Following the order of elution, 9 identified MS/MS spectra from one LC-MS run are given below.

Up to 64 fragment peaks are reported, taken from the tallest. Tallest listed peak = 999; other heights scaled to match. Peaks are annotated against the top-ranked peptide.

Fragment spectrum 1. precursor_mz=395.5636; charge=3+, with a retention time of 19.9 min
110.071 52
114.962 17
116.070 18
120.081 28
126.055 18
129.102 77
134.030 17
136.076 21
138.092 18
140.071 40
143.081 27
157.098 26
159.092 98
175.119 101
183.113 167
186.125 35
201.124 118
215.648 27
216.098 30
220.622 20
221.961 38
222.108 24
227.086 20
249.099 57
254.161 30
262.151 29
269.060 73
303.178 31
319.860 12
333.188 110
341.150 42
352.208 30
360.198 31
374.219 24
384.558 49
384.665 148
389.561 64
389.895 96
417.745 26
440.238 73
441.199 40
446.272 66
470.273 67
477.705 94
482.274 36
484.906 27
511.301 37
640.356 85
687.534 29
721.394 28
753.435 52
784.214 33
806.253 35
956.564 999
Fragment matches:
* 956.564 = y8
* 201.124 = a2
* 333.188 = y3
* 175.119 = y1
* 470.273 = y8-NH3++
* 446.272 = y4
* 389.561 = precursor-H2O+++
* 511.301 = internal-PREK
* 482.274 = b4
* 254.161 = internal-PR
* 352.208 = y6++
* 262.151 = y2
* 721.394 = b6-H2O
* 417.745 = b7-H2O++
Rank 1: EVPREKLASR 99%
Modified residues: none
Molecular formula: C50H89N17O16
Share of listed intensity explained: 49%

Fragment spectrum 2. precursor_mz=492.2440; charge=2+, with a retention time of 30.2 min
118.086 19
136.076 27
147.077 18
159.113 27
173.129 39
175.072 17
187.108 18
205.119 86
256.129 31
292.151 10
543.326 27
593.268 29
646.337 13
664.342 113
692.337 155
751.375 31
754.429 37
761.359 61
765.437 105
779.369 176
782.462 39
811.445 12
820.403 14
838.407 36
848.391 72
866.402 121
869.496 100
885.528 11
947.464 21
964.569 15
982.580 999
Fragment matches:
* 779.369 = b7
* 692.337 = b6
* 866.402 = b8
* 664.342 = a6
* 205.119 = y2
* 848.391 = b8-H2O
* 761.359 = b7-H2O
* 838.407 = a8
* 751.375 = a7
* 593.268 = b5
* 136.076 = Imm-Y
* 118.086 = y1
* 187.108 = y2-H2O
* 292.151 = y3
Rank 1: YARDSVSSV 99%
Modified residues: none
Molecular formula: C41H66N12O16
Share of listed intensity explained: 38%

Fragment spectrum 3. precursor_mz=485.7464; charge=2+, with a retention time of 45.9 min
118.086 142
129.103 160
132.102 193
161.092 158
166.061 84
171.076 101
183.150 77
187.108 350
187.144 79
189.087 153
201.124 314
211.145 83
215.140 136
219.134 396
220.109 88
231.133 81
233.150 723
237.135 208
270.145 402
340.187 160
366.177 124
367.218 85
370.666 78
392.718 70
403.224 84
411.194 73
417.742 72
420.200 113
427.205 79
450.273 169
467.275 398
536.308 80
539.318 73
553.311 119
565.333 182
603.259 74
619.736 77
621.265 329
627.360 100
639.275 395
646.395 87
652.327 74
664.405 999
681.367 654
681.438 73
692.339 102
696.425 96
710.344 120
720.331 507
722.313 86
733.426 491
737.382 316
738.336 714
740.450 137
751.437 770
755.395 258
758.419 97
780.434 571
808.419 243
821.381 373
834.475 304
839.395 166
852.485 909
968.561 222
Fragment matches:
* 233.150 = y2
* 738.336 = b7
* 720.331 = b7-H2O
* 639.275 = b6
* 821.381 = b8-H2O
* 621.265 = b6-H2O
* 237.135 = b2
* 132.102 = y1
* 839.395 = b8
* 215.140 = y2-H2O
* 366.177 = b3
* 710.344 = a7
* 420.200 = b8++
* 427.205 = y8-H2O++
* 411.194 = b8-H2O++
Rank 1: VHEGDTVTL 99%
Modified residues: none
Molecular formula: C41H67N11O16
Share of listed intensity explained: 28%
Likely co-fragmented peptide: KPLEPVSTV/2 at m/z 485.28, with y1 118.086, y2 219.134, b5 565.333, b6 664.405, b7 751.437, b8 852.485

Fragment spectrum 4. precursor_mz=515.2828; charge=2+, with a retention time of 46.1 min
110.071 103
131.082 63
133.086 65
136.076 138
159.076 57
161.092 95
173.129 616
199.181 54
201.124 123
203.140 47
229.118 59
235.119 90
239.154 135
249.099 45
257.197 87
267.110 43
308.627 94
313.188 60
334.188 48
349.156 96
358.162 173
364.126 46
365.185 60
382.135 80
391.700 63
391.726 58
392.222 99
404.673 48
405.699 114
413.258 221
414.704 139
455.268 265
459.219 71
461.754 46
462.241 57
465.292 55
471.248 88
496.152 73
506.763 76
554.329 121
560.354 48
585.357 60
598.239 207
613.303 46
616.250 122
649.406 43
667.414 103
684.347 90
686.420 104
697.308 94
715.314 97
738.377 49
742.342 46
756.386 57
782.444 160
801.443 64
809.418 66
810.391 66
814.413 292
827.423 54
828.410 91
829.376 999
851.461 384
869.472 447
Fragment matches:
* 869.472 = b8
* 851.461 = b8-H2O
* 782.444 = b7
* 554.329 = b5
* 667.414 = b6
* 161.092 = y2
* 313.188 = b3
* 391.726 = b7++
* 462.241 = b9-NH3++
* 461.754 = b9-H2O++
* 649.406 = b6-H2O
Rank 1: SPKQILDSAA 99%
Modified residues: none
Molecular formula: C44H76N12O16
Share of listed intensity explained: 20%

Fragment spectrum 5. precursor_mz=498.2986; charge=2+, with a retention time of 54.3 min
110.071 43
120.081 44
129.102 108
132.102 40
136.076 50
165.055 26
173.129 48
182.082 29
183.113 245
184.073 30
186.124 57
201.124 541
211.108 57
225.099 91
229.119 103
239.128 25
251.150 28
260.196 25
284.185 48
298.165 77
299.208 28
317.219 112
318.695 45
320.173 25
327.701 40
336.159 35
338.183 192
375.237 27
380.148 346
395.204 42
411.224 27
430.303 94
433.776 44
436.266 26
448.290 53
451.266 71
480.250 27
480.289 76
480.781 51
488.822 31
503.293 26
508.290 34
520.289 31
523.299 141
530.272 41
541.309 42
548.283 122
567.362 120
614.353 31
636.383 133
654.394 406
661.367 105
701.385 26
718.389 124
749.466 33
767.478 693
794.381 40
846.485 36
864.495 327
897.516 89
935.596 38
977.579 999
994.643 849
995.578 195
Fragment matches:
* 767.478 = y7
* 201.124 = a2
* 654.394 = y6
* 864.495 = b8
* 338.183 = internal-ISH
* 636.383 = y6-H2O
* 718.389 = b7-H2O
* 548.283 = b5-H2O
* 567.362 = y5
* 317.219 = y3
* 661.367 = b6-H2O
* 229.119 = b2
* 430.303 = y4
* 225.099 = internal-SH
* 451.266 = internal-ISHI
* 186.124 = internal-GK
* 211.108 = b2-H2O
* 284.185 = y5++
* 318.695 = y6-H2O++
* 433.776 = y8++
* 110.071 = Imm-H
* 395.204 = internal-SHIG
* 132.102 = y1
* 327.701 = y6++
* 846.485 = b8-H2O
* 749.466 = y7-H2O
* 251.150 = internal-HI
* 299.208 = y3-H2O
* 411.224 = b4-H2O
* 375.237 = y7-H2O++
* 436.266 = internal-HIGK
* 260.196 = y2
* 320.173 = internal-ISH-H2O
Rank 1: EVISHIGKL 99%
Modified residues: none
Molecular formula: C45H78N12O13
Share of listed intensity explained: 50%

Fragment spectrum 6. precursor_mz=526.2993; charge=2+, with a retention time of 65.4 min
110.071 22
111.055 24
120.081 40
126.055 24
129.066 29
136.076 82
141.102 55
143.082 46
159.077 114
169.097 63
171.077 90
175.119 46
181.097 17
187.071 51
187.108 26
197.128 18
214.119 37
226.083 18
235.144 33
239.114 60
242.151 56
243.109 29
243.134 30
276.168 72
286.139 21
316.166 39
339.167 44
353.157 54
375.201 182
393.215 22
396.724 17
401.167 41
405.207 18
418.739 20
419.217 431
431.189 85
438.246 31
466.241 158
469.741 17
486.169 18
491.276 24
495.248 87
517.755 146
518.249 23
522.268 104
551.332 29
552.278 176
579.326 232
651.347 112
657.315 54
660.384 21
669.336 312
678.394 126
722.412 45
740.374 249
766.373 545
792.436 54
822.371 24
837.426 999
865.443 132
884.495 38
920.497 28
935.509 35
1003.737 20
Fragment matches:
* 579.326 = b5
* 466.241 = b4
* 678.394 = b6
* 239.114 = b2
* 242.151 = y2-H2O
* 353.157 = b3
* 792.436 = b7
* 438.246 = a4
* 243.134 = y2-NH3
* 551.332 = a5
* 920.497 = b8
* 110.071 = Imm-H
* 660.384 = b6-H2O
* 396.724 = b7++
Rank 1: THNIIVNQL 90%
Modified residues: none
Molecular formula: C46H78N14O14
Share of listed intensity explained: 16%

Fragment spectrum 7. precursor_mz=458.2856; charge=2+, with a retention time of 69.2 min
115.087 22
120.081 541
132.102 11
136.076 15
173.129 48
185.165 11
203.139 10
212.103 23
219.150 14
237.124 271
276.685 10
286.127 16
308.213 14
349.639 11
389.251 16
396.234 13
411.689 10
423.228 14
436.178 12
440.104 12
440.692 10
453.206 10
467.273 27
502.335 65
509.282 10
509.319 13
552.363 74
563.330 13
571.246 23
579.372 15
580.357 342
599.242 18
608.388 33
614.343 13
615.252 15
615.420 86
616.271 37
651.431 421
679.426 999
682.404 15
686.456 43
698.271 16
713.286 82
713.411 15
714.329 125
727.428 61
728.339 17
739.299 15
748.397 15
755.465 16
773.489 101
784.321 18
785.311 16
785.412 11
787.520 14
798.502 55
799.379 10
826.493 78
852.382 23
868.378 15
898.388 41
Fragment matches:
* 773.489 = y7
* 615.420 = y5
* 502.335 = y4
* 686.456 = y6
* 212.103 = b3-H2O
* 115.087 = a2
* 389.251 = y3
* 308.213 = y5++
* 132.102 = y1
Rank 1: AASALIRTL 90%
Modified residues: none
Molecular formula: C40H74N12O12
Share of listed intensity explained: 9%
Likely co-fragmented peptide: APRAALVFA/2 at m/z 458.28, with y2 237.124, b4 396.234, b5 467.273, b6 580.357, b7 679.426, b8 826.493

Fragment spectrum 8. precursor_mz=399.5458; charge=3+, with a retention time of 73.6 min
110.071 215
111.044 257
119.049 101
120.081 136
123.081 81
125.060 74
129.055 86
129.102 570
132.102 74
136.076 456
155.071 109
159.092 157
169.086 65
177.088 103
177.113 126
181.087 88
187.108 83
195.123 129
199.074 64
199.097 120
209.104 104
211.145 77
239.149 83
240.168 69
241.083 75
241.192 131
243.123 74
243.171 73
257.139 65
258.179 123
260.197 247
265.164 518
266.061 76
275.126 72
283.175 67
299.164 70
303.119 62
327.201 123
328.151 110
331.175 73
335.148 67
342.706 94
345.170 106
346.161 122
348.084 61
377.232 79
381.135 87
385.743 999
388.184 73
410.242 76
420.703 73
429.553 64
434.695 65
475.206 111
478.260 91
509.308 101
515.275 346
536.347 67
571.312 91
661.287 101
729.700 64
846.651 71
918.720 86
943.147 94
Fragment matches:
* 136.076 = Imm-Y
* 260.197 = y2
* 110.071 = Imm-H
* 159.092 = Imm-W
* 346.161 = b3
* 475.206 = b4
* 328.151 = b3-H2O
* 209.104 = b2
* 661.287 = b5
* 132.102 = y1
* 243.171 = y2-NH3
* 536.347 = y4
Rank 1: AHHEWYLKI 99%
Modified residues: none
Molecular formula: C58H81N15O13
Share of listed intensity explained: 21%

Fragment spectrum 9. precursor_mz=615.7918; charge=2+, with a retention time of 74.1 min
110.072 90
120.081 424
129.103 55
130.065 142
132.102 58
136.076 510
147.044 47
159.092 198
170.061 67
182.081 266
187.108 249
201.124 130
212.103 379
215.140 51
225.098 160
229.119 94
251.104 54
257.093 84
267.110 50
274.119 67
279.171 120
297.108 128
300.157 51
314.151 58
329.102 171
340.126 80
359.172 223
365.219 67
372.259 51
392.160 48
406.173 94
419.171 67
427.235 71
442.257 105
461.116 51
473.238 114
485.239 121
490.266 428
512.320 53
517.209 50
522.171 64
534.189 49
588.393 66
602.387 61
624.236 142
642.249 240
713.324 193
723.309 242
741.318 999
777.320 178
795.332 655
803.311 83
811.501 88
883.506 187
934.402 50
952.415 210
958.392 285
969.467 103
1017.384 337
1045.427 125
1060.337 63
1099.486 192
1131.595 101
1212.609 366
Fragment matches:
* 741.318 = b7
* 490.266 = y4
* 120.081 = Imm-F
* 723.309 = b7-H2O
* 642.249 = b6
* 359.172 = internal-PNF
* 952.415 = b9
* 713.324 = a7
* 1099.486 = b10
* 225.098 = b2
* 624.236 = b6-H2O
* 279.171 = y2
* 473.238 = y4-NH3
* 110.072 = Imm-H
* 340.126 = b3
* 132.102 = y1
* 934.402 = b9-H2O
Rank 1: SHDSSQVPNFI 99%
Modified residues: none
Molecular formula: C53H79N15O19
Share of listed intensity explained: 38%

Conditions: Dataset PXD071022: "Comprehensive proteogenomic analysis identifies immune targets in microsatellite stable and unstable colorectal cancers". Organism of origin: Homo sapiens. Peptides analyzed as is, no protease digest. Data acquired on Orbitrap Ascend.